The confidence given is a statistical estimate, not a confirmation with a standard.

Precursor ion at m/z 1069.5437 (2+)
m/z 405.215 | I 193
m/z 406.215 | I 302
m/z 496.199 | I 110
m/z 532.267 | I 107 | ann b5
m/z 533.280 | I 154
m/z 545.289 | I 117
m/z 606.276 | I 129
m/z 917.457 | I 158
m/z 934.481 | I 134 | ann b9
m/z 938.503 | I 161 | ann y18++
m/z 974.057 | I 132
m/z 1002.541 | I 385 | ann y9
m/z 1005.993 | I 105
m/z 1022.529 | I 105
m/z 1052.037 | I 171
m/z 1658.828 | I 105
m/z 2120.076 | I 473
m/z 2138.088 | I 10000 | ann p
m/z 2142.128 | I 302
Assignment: FDGIVSTITSN[+0.9840]GKEIIEEGK
Probability correct: 0.55
Close rivals: none of these, 0.45

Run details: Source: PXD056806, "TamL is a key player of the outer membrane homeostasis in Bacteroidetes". Sample origin: Flavobacterium johnsoniae. The sample: medium: CYE medium. Proteolysis: trypsin. Which instrument? timsTOF Pro.